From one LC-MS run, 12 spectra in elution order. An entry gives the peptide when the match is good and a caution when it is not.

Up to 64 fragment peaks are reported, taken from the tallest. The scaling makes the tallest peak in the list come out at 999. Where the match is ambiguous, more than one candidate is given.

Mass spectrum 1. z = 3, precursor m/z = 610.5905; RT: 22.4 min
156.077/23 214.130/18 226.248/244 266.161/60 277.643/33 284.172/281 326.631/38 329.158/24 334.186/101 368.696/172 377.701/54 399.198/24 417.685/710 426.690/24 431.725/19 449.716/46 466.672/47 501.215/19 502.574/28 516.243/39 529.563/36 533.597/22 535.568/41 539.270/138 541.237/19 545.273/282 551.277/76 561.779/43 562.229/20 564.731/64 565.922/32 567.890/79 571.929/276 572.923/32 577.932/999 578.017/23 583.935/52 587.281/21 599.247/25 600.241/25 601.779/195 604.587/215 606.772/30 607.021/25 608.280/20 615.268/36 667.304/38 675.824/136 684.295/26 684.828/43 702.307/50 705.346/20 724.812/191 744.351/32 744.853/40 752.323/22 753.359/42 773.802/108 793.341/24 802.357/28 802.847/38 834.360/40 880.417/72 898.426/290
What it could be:
* RGDRS(ph)LS(ph)PVSSEDHK (very strong, 99%)
Mods: phosphorylation on S5 and phosphorylation on S7; Bonds covered: 8 of 14; Stretches of unproven order: R1-G2, R4-S5, L6-S7, P8-V9, S11-E12, H14-K15
Peaks accounted for:
* 577.932 = prec-H3PO4^3
* 417.685 = b7-H3PO4^2
* 898.426 = y8
* 284.172 = y2
* 604.587 = prec-H2O^3
* 724.812 = b13-H3PO4^2
* 773.802 = b13^2
* 334.186 = b6-H3PO4^2
* 880.417 = y8-H2O
* 564.731 = b9^2
* 266.161 = y2-H2O
* 702.307 = y6
* 466.672 = b7^2
* 449.716 = y8^2
* 834.360 = b7-H3PO4
* 326.631 = b5^2
* 667.304 = b12-H3PO4^2
* 615.268 = y5
* 277.643 = b5-H3PO4^2
* 684.295 = y6-H2O
* 599.247 = b10-H2O^2
* 399.198 = y3
* 329.158 = b3
* 793.341 = b14-H3PO4^2
* 156.077 = b3-H2O^2
* 214.130 = b2

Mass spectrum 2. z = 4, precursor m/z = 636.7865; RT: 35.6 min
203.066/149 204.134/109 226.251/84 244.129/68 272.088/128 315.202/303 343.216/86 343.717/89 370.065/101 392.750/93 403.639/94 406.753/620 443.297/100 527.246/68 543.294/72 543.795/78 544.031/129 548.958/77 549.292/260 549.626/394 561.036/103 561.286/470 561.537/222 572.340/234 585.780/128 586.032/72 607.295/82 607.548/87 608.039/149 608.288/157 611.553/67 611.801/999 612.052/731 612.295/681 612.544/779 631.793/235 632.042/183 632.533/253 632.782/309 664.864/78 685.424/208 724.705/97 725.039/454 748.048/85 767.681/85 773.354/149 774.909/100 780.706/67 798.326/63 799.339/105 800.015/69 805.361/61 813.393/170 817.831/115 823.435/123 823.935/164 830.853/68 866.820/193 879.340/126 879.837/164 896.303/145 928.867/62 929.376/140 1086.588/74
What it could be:
* KDS(ph)EEHLSSHEEEDERPLIGK (strong, 90%)
Mods: phosphorylation on S3; Bonds covered: 6 of 20; Stretches of unproven order: K1-D2, S3-H6, S8-D14, E15-I19
Peaks accounted for:
* 612.544 = prec-H3PO4^4+i
* 612.295 = prec-H3PO4^4
* 406.753 = y7^2
* 632.782 = prec-NH3^4+i
* 632.533 = prec-NH3^4
* 866.820 = b14^2
* 813.393 = y14^2
* 817.831 = b14-H3PO4^2
* 204.134 = y2
* 403.639 = b6^2
* 800.015 = b20^3
* 244.129 = b2

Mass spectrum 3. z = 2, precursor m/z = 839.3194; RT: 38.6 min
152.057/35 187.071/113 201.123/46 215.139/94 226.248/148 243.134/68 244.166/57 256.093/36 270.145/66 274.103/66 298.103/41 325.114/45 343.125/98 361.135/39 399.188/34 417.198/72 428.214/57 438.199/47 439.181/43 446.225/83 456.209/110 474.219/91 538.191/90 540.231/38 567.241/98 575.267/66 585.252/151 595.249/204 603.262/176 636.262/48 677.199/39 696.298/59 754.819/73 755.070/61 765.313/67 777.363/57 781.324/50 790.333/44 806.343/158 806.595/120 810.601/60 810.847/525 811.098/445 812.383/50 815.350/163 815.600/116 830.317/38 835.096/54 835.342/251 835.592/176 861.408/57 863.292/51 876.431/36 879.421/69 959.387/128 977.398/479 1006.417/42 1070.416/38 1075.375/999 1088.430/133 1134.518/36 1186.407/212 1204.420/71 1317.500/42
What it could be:
* GESSLEPDS(ph)TPS(ph)SPK (weak, 60%)
* GESSLEPDS(ph)TPSS(ph)PK (very weak, 20%)
* GESSLEPDST(ph)PS(ph)SPK (very weak, 10%)
Peaks accounted for, assuming the first:
* 1075.375 = y9
* 977.398 = y9-H3PO4
* 1186.407 = y10-H2O
* 595.249 = y5
* 603.262 = b6
* 585.252 = b6-H2O
* 187.071 = b2
* 456.209 = b5-H2O
* 343.125 = b4-H2O
* 215.139 = LE-CO internal
* 474.219 = b5
* 538.191 = y9^2
* 446.225 = a5
* 417.198 = ESSL internal
* 1204.420 = y10
* 243.134 = LE internal
* 765.313 = y7-H3PO4
* 274.103 = b3
* 575.267 = a6
* 696.298 = y6
* 244.166 = y2
* 863.292 = y7
* 201.123 = SL internal
* 790.333 = prec-H3PO4^2
* 1317.500 = y11
* 361.135 = b4
* 830.317 = prec-H2O^2
* 256.093 = b3-H2O

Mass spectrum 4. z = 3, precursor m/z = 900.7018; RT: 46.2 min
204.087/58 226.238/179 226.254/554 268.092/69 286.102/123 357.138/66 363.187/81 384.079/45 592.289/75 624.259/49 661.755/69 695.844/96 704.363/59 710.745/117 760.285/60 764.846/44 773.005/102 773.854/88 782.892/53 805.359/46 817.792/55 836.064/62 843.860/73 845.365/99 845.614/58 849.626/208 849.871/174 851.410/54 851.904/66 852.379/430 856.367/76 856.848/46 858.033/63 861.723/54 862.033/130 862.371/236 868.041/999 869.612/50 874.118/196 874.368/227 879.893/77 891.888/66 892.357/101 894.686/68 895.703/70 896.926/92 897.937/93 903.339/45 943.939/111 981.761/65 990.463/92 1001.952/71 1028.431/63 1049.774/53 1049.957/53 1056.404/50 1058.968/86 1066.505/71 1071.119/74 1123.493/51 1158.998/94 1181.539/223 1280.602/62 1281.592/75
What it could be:
* S(ph)SEAEDDKPDEHVDSSTSPMLSEK (weak, 60%)
* SS(ph)EAEDDKPDEHVDSSTSPMLSEK (very weak, 30%)
Peaks accounted for, assuming the first:
* 868.041 = prec-H3PO4^3
* 1181.539 = y11
* 286.102 = b3-H3PO4
* 710.745 = b12^2
* 943.939 = y17^2
* 773.005 = y21^3
* 1158.998 = y21^2
* 773.854 = y14^2
* 1058.968 = y19^2
* 363.187 = y3
* 879.893 = y16^2
* 1066.505 = y10
* 661.755 = b12-H3PO4^2
* 894.686 = prec-H2O^3
* 357.138 = b4-H3PO4
* 1280.602 = y12
* 760.285 = b13^2
* 704.363 = y6
* 817.792 = b14^2
* 1049.957 = y19-H2O^2
* 1123.493 = y20^2
* 1056.404 = b10-H3PO4
* 384.079 = b3
* 764.846 = y14-H2O^2

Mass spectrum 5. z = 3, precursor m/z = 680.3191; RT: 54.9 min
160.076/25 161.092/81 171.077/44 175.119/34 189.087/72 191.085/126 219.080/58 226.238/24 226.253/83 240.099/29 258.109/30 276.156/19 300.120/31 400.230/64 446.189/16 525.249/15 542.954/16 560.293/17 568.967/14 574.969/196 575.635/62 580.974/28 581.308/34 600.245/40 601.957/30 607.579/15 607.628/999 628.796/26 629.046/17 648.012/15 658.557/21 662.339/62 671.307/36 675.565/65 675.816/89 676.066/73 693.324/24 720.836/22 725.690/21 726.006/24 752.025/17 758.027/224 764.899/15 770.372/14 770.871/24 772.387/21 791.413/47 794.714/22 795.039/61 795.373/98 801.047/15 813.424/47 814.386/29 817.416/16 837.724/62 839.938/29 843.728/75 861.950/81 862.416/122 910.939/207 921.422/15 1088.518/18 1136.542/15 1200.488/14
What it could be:
* SMPPSVVYEQRPTS(ph)PQR (strong, 85%)
* SMPPSVVYEQRPT(ph)SPQR (very weak, 10%)
Mods: phosphorylation on S14; Bonds covered: 8 of 16; Stretches of unproven order: S1-M2, P4-S5, Y8-E9, Q10-S14, P15-Q16
Peaks accounted for, assuming the first:
* 607.628 = y15^3
* 910.939 = y15^2
* 191.085 = a2
* 862.416 = y14^2
* 861.950 = y15-H3PO4^2
* 400.230 = y3
* 219.080 = b2
* 813.424 = y14-H3PO4^2
* 671.307 = y10^2
* 175.119 = y1
* 770.871 = y12^2+i
* 720.836 = y11^2
* 764.899 = y13-H3PO4^2
* 525.249 = y8^2
* 770.372 = y12^2

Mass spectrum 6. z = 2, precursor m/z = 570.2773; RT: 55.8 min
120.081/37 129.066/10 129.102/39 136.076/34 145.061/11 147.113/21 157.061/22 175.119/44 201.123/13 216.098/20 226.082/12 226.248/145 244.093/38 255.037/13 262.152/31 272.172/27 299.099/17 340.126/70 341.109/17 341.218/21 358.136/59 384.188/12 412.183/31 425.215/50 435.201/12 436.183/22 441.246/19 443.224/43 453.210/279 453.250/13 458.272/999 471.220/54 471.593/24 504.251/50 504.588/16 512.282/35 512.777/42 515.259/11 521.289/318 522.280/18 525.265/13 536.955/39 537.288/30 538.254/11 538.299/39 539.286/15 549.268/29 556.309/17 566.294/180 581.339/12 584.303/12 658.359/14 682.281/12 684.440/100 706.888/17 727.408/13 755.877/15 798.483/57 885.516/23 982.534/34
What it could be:
* S(ph)SSNLIPVSR (weak, 55%)
* SS(ph)SNLIPVSR (weak, 45%)
Peaks accounted for, assuming the first:
* 458.272 = y4
* 521.289 = prec-H3PO4^2
* 684.440 = y6
* 358.136 = b4-H3PO4
* 798.483 = y7
* 471.220 = b5-H3PO4
* 175.119 = y1
* 244.093 = b3-H3PO4
* 262.152 = y2
* 885.516 = y8
* 157.061 = b2-H3PO4
* 341.218 = NLI internal
* 441.246 = y4-NH3
* 255.037 = b2
* 682.281 = b6
* 584.303 = b6-H3PO4

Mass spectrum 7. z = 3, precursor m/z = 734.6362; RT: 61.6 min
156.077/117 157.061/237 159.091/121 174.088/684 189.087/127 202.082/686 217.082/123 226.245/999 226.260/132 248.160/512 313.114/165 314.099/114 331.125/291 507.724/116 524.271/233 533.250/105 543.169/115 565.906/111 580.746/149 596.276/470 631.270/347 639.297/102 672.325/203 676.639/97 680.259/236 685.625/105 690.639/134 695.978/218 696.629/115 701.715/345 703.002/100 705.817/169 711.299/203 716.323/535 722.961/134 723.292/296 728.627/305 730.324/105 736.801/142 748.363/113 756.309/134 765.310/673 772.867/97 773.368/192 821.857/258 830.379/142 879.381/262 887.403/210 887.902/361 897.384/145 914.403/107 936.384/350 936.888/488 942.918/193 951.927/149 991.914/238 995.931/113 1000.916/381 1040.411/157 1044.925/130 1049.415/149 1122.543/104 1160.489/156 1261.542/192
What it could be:
* NSENDLGITGS(ph)HEEDFETK (very strong, 98%)
Mods: phosphorylation on S11; Bonds covered: 10 of 18; Stretches of unproven order: N1-S2, N4-D5, T9-H12, F16-E17, T18-K19
Peaks accounted for:
* 202.082 = b2
* 174.088 = a2
* 765.310 = y13^2
* 716.323 = y13-H3PO4^2
* 248.160 = y2
* 936.888 = y16^2+i
* 1000.916 = y17^2
* 887.902 = y16-H3PO4^2+i
* 936.384 = y16^2
* 631.270 = y11-H3PO4^2
* 728.627 = prec-H2O^3
* 331.125 = b3
* 821.857 = y14^2
* 680.259 = y11^2
* 524.271 = y4
* 887.403 = y16-H3PO4^2
* 1261.542 = y11-H3PO4
* 313.114 = b3-H2O
* 1160.489 = y10-H3PO4
* 580.746 = y10-H3PO4^2
* 951.927 = y17-H3PO4^2
* 897.384 = y7
* 736.801 = y12^2
* 830.379 = y15-H3PO4^2
* 756.309 = y13-H2O^2
* 189.087 = SE-CO internal
* 217.082 = SE internal
* 543.169 = b5-NH3
* 314.099 = b3-NH3
* 639.297 = y5
* 772.867 = y14-H3PO4^2

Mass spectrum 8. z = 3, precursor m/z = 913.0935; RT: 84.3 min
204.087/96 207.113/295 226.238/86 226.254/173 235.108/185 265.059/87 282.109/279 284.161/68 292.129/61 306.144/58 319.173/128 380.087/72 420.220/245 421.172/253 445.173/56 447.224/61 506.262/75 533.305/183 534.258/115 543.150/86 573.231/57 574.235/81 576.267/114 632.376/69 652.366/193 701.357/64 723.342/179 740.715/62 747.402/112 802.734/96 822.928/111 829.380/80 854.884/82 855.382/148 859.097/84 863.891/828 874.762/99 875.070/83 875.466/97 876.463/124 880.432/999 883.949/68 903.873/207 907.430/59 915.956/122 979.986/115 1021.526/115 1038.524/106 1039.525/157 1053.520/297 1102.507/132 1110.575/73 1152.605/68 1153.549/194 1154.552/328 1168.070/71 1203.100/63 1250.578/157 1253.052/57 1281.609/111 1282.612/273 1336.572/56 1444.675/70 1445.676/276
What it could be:
* SFADIFQADM(ox)GHPVVQQPS(ph)RPASR (weak, 45%)
* SFADIFQADM(ox)GHPVVQQPSRPAS(ph)R (weak, 45%)
Peaks accounted for, assuming the first:
* 880.432 = b8
* 1053.520 = y19-H3PO4^2
* 207.113 = a2
* 421.172 = b4
* 652.366 = y12-H3PO4^2
* 235.108 = b2
* 1102.507 = y19^2
* 915.956 = y17-H3PO4^2
* 534.258 = b5
* 979.986 = y18-H3PO4^2
* 822.928 = y15-H3PO4^2
* 506.262 = a5
* 701.357 = y12^2
* 1203.100 = y22-H3PO4^2
* 447.224 = FADI internal
* 907.430 = prec-NH3^3
* 306.144 = b3
* 1336.572 = b12

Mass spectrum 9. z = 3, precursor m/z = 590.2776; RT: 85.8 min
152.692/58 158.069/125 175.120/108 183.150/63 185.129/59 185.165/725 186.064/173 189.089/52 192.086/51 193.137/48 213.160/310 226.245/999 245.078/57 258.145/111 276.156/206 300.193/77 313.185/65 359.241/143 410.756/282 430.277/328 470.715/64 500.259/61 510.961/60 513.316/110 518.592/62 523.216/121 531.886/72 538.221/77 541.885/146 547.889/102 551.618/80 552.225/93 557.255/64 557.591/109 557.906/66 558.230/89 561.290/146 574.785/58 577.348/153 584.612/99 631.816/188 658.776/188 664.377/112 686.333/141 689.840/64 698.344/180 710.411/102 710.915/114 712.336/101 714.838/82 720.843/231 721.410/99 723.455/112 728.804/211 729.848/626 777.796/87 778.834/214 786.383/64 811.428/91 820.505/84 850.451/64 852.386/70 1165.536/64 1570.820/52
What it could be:
* VLSS(ph)TENFIHGLDEK (weak, 60%)
* VLSST(ph)ENFIHGLDEK (very weak, 35%)
Peaks accounted for, assuming the first:
* 185.165 = a2
* 729.848 = y13-H3PO4^2
* 213.160 = b2
* 778.834 = y13^2
* 276.156 = y2
* 698.344 = y6
* 561.290 = y5
* 686.333 = y12-H3PO4^2
* 258.145 = y2-H2O
* 557.591 = y14^3+i
* 584.612 = prec-NH3^3
* 811.428 = y7
* 300.193 = b3
* 786.383 = y14-H3PO4^2
* 557.255 = y14^3

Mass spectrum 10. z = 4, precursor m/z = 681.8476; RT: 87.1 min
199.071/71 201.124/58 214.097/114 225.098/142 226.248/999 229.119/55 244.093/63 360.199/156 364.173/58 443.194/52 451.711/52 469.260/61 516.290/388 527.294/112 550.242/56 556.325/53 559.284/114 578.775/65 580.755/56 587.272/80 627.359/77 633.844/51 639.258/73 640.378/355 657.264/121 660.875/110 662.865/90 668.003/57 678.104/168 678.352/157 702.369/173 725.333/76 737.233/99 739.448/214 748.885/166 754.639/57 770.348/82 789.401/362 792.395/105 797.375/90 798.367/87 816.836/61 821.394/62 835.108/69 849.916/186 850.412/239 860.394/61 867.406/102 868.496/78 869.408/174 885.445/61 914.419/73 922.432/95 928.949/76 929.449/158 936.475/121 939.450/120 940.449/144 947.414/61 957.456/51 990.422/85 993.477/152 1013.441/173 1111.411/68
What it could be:
* RALADLVESADSGDVLVVHYSGHGTR (strong, 90%)
Mods: none; Bonds covered: 10 of 25; Stretches of unproven order: R1-D5, G13-D14, V15-V18, H19-R26
Peaks accounted for:
* 640.378 = b6
* 850.412 = y16^2+i
* 739.448 = b7
* 849.916 = y16^2
* 748.885 = y14^2
* 929.449 = y18^2+i
* 993.477 = y19^2
* 527.294 = b5
* 792.395 = y15^2
* 662.865 = y12^2
* 868.496 = b8
* 928.949 = y18^2
* 914.419 = y8
* 885.445 = y17^2
* 469.260 = b9-H2O^2

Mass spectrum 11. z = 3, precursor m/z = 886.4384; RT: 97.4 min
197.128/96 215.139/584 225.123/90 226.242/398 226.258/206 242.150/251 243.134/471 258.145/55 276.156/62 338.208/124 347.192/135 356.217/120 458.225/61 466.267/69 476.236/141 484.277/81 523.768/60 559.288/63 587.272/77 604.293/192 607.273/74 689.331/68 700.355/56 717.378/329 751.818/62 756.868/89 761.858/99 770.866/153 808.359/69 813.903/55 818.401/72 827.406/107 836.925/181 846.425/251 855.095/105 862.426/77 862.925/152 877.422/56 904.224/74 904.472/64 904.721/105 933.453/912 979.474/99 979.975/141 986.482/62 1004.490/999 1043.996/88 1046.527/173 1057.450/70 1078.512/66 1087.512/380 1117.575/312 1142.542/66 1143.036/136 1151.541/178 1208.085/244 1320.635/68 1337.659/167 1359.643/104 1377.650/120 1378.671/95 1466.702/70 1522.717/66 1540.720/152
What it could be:
* EILQSESFKEEGYLASELQEAEK (very strong, 99%)
Mods: none; Bonds covered: 18 of 22; Stretches of unproven order: E1-I2, S7-F8, K9-E10, E22-K23
Peaks accounted for:
* 1004.490 = y9
* 933.453 = y8
* 215.139 = a2
* 243.134 = b2
* 1087.512 = y19^2
* 717.378 = y6
* 1117.575 = y10
* 242.150 = LQ internal
* 846.425 = y7
* 1208.085 = y21^2
* 604.293 = y5
* 1151.541 = y20^2
* 1337.659 = y12
* 770.866 = b13^2
* 862.925 = b15^2
* 1540.720 = b13
* 979.975 = y17^2+i
* 476.236 = y4
* 1143.036 = y20-NH3^2
* 347.192 = y3
* 338.208 = b3-H2O
* 356.217 = b3
* 1377.650 = b12
* 827.406 = b14^2
* 1359.643 = b12-H2O
* 761.858 = b13-H2O^2
* 979.474 = y17^2
* 225.123 = b2-H2O
* 1043.996 = y18^2
* 484.277 = b4
* 587.272 = y5-NH3
* 862.426 = y15^2
* 818.401 = b14-H2O^2
* 1466.702 = y13
* 466.267 = b4-H2O
* 689.331 = b12^2
* 1320.635 = b11
* 1142.542 = y20-H2O^2
* 1522.717 = b13-H2O
* 1078.512 = y19-H2O^2
* 559.288 = y10^2
* 276.156 = y2
* 986.482 = y9-H2O
* 458.225 = y4-H2O
* 700.355 = b6
* 258.145 = y2-H2O

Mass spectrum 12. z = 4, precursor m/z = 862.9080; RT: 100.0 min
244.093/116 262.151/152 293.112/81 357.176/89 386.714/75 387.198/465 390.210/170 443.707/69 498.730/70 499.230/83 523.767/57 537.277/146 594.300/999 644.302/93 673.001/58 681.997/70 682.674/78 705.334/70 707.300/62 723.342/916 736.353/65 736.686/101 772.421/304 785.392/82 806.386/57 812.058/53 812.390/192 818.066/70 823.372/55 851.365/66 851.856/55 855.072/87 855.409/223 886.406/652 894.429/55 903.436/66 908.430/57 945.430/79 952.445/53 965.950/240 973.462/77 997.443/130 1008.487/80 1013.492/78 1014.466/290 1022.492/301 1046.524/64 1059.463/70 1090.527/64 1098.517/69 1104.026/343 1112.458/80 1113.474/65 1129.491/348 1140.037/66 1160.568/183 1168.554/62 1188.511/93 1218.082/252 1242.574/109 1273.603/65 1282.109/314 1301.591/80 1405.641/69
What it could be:
* VGSSETSLQTYHFHIQDIYLDQYEGFQSR (strong, 90%)
Mods: none; Bonds covered: 12 of 28; Stretches of unproven order: V1-Q16, S28-R29
Peaks accounted for:
* 594.300 = y5
* 723.342 = y6
* 886.406 = y7
* 1129.491 = y9
* 1104.026 = b19^2
* 1282.109 = b22^2
* 1022.492 = b18^2
* 1014.466 = y8
* 1218.082 = b21^2
* 965.950 = b17^2
* 855.409 = b22^3+i
* 812.390 = b21^3
* 1160.568 = b20^2
* 390.210 = y3
* 262.151 = y2
* 537.277 = y4
* 997.443 = y8-NH3
* 244.093 = QD internal
* 1242.574 = y10
* 736.686 = b19^3+i
* 644.302 = b17^3
* 357.176 = IQD internal
* 855.072 = b22^3
* 499.230 = y8-H2O^2+i
* 293.112 = YE internal
* 1112.458 = y9-NH3
* 1013.492 = b18-H2O^2
* 498.730 = y8-H2O^2
* 681.997 = b18^3
* 705.334 = y6-H2O
* 443.707 = y7^2
* 1405.641 = y11
* 1140.037 = y18-NH3^2
* 736.353 = b19^3
* 1273.603 = b22-NH3^2
* 908.430 = b16^2
* 952.445 = b24^3

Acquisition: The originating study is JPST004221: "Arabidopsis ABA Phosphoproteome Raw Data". The material is from Arabidopsis thaliana. Enzymatic digestion was performed using trypsin. Mass spectrometer Q Exactive, fragmentation HCD.